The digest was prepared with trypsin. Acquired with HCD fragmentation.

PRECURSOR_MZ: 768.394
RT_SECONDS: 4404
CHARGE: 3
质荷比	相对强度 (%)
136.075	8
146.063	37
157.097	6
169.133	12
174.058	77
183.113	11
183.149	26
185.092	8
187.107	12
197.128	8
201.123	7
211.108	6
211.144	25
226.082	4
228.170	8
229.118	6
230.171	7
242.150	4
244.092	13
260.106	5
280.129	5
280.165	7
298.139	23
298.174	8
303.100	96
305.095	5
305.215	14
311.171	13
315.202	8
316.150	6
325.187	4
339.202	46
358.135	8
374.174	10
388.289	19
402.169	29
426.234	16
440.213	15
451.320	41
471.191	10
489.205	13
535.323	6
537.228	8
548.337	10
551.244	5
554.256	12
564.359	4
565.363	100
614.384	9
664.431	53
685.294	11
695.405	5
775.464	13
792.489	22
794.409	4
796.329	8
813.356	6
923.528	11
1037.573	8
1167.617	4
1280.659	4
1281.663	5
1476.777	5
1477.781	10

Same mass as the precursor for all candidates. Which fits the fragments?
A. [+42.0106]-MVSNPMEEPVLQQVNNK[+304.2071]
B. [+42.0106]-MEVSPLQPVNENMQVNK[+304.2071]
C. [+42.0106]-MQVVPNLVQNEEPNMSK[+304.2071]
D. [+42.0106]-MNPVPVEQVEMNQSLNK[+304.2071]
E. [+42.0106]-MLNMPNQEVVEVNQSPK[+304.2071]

[+42.0106]-MEVSPLQPVNENMQVNK[+304.2071], choice B.

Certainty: confident, 99%
Interpreted peaks:
451.320 y1 +K[+304.2071]
565.363 y2 +N
664.431 y3 +V
792.489 y4 +Q
923.528 y5 +M
1037.573 y6 +N
1280.659 y8 +NE
1476.777 y10 +PV
174.058 b1 +[+42.0106]-M
303.100 b2 +E
402.169 b3 +V
489.205 b4 +S
548.337 y2-NH3
775.464 y4-NH3
794.409 y11-NH3^2
471.191 b4-H2O
146.063 a1
374.174 a3
157.097 internal-SP-CO
169.133 internal-PV-CO
183.149 internal-PL-CO
185.092 internal-SP
187.107 internal-VS
197.128 internal-PV
201.123 internal-EV-CO
211.108 internal-EV-H2O
211.144 internal-PL
226.082 internal-NE-H2O
229.118 internal-EV
242.150 internal-LQ
244.092 internal-NE
260.106 internal-MQ
280.165 internal-SPL-H2O
298.139 internal-EVS-H2O
298.174 internal-SPL
311.171 internal-PVN
316.150 internal-EVS
325.187 internal-QPV
339.202 internal-PLQ
358.135 internal-NEN
426.234 internal-SPLQ
440.213 internal-PVNE
535.323 internal-PLQPV
554.256 internal-PVNEN
685.294 internal-PVNENM
305.215 cleaved tag
1281.663 y8 13C